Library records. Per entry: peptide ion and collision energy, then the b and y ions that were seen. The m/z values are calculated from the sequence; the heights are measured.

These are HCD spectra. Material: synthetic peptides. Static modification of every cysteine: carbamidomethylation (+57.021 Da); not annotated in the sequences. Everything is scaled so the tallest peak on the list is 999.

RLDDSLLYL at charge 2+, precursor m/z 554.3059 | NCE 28
132.102: 77 [y1]
295.165: 330 [y2]
350.685: 8 [b6(2+)]
385.219: 10 [b3]
407.227: 21 [b7(2+)]
408.249: 7 [y3]
488.759: 2 [b8(2+)]
500.246: 26 [b4]
587.278: 37 [b5]
700.362: 344 [b6]
813.446: 999 [b7]
976.510: 181 [b8]

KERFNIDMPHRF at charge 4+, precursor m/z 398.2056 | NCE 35
166.086: 129 [y1]
207.627: 3 [b3(2+)]
230.127: 129 [y3(2+)]
258.145: 8 [b2]
278.653: 747 [y4(2+)]
281.161: 10 [b4(2+)]
322.187: 273 [y2]
338.182: 60 [b5(2+)]
344.173: 113 [y5(2+)]
394.724: 53 [b6(2+)]
401.687: 38 [y6(2+)]
414.246: 5 [b3]
423.545: 5 [b10(3+)]
444.893: 15 [y10(3+)]
452.238: 196 [b7(2+)]
458.229: 13 [y7(2+)]
459.246: 618 [y3]
487.907: 69 [y11(3+)]
517.758: 3 [b8(2+)]
556.299: 999 [y4]
561.314: 8 [b4]
675.357: 24 [b5]
687.340: 93 [y5]
788.441: 4 [b6]
802.366: 74 [y6]
903.468: 18 [b7]
915.451: 4 [y7]

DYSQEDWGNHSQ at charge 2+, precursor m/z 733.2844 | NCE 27
147.076: 150 [y1]
234.108: 133 [y2]
279.098: 709 [b2]
366.130: 251 [b3]
371.167: 264 [y3]
485.210: 150 [y4]
486.694: 25 [y8(2+)]
494.188: 97 [b4]
542.232: 999 [y5]
550.723: 137 [y9(2+)]
594.239: 320 [y10(2+)]
623.231: 206 [b5]
675.771: 33 [y11(2+)]
728.311: 675 [y6]
738.258: 84 [b6]
843.338: 882 [y7]
924.337: 70 [b7]
972.381: 989 [y8]
1100.439: 187 [y9]
1187.471: 508 [y10]
1319.492: 26 [b11]

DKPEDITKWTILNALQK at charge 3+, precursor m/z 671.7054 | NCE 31
147.113: 149 [y1]
230.150: 139 [y4(2+)]
244.129: 251 [b2]
275.171: 179 [y2]
388.255: 122 [y3]
573.336: 188 [y5]
664.348: 44 [b11(2+)]
686.420: 343 [y6]
698.336: 54 [b6]
714.932: 43 [y12(2+)]
772.446: 100 [y13(2+)]
799.504: 223 [y7]
813.430: 48 [b14(2+)]
836.967: 999 [y14(2+)]
885.493: 863 [y15(2+)]
900.551: 354 [y8]
927.478: 85 [b8]
1086.631: 247 [y9]
1214.726: 70 [y10]
1315.773: 69 [y11]

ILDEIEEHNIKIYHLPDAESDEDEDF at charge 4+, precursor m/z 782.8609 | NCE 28
166.086: 999 [y1]
227.175: 304 [b2]
281.113: 555 [y2]
342.202: 100 [b3]
471.245: 144 [b4]
547.262: 23 [b9(2+)]
667.851: 33 [b11(2+)]
691.693: 41 [b17(3+)]
713.372: 31 [b6]
715.372: 54 [b18(3+)]
724.393: 57 [b12(2+)]
758.386: 57 [b19(3+)]
787.397: 64 [b20(3+)]
825.739: 171 [b21(3+)]
868.754: 58 [b22(3+)]
874.454: 122 [b14(2+)]
907.096: 176 [b23(3+)]
930.996: 330 [b15(2+)]
979.473: 76 [b8]
1037.036: 44 [b17(2+)]
1072.555: 85 [b18(2+)]
1137.076: 130 [b19(2+)]
1180.592: 70 [b20(2+)]
1206.600: 63 [b10]
1238.106: 139 [b21(2+)]
1302.627: 89 [b22(2+)]
1360.140: 107 [b23(2+)]

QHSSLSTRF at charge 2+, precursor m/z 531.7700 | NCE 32
166.086: 19 [y1]
266.125: 79 [b2]
322.187: 20 [y2]
353.157: 13 [b3]
423.235: 49 [y3]
449.230: 151 [b8(2+)]
467.741: 163 [y8(2+)]
510.267: 245 [y4]
623.351: 126 [y5]
710.383: 300 [y6]
797.415: 999 [y7]
934.474: 28 [y8]

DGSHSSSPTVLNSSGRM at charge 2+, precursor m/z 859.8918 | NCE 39
173.056: 39 [b2]
260.088: 26 [b3]
306.159: 37 [y2]
363.181: 57 [y3]
397.147: 515 [b4]
450.213: 98 [y4]
484.179: 350 [b5]
537.245: 175 [y5]
571.211: 104 [b6]
651.288: 265 [y6]
658.243: 113 [b7]
730.352: 78 [y14(2+)]
764.372: 359 [y7]
785.366: 36 [b16(2+)]
802.378: 16 [y16(2+)]
856.343: 32 [b9]
863.440: 145 [y8]
955.412: 26 [b10]
964.488: 113 [y9]
1061.541: 999 [y10]
1148.573: 397 [y11]
1235.605: 502 [y12]
1322.637: 547 [y13]

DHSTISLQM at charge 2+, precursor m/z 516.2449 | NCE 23
150.058: 805 [y1]
278.117: 539 [y2]
321.148: 50 [b6(2+)]
377.690: 456 [b7(2+)]
391.201: 54 [y3]
441.173: 63 [b4]
441.719: 283 [b8(2+)]
478.233: 64 [y4]
554.257: 441 [b5]
641.289: 956 [b6]
754.373: 696 [b7]
882.432: 999 [b8]

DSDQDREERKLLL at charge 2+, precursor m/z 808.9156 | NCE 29
245.186: 32 [y2]
486.365: 35 [y4]
528.830: 443 [y8(2+)]
566.237: 58 [b9(2+)]
586.343: 17 [y9(2+)]
630.284: 78 [b10(2+)]
642.466: 64 [y5]
650.373: 763 [y10(2+)]
686.826: 81 [b11(2+)]
707.886: 59 [y11(2+)]
717.280: 28 [b6]
743.368: 219 [b12(2+)]
751.402: 999 [y12(2+)]
771.509: 102 [y6]
846.322: 64 [b7]
900.551: 44 [y7]
975.365: 67 [b8]
1131.466: 35 [b9]

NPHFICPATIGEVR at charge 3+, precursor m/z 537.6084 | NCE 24
175.119: 93 [y1]
212.103: 67 [b2]
274.187: 49 [y2]
287.171: 85 [y5(2+)]
305.161: 22 [b5(2+)]
337.695: 74 [y6(2+)]
385.176: 256 [b6(2+)]
403.230: 64 [y3]
421.740: 252 [y8(2+)]
433.703: 371 [b7(2+)]
460.251: 999 [y4]
469.221: 216 [b8(2+)]
496.230: 37 [b4]
519.745: 250 [b9(2+)]
573.336: 617 [y5]
609.314: 217 [b5]
674.383: 988 [y6]
700.361: 44 [y12(2+)]
745.420: 83 [y7]
769.345: 362 [b6]
842.473: 260 [y8]
937.435: 125 [b8]
1038.483: 71 [b9]

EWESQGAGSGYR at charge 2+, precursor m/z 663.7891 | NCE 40
175.119: 999 [y1]
316.129: 84 [b2]
395.204: 193 [y3]
482.236: 134 [y4]
539.257: 337 [y5]
610.294: 183 [y6]
667.316: 786 [y7]
795.374: 282 [y8]
882.406: 689 [y9]
1011.449: 402 [y10]

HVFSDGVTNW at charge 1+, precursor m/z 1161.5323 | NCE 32
237.135: 999 [b2]
319.140: 80 [y2]
384.203: 349 [b3]
420.188: 59 [y3]
471.235: 138 [b4]
586.262: 676 [b5]
643.283: 519 [b6]
742.352: 634 [b7]
843.400: 165 [b8]
925.405: 62 [y8]
957.442: 233 [b9]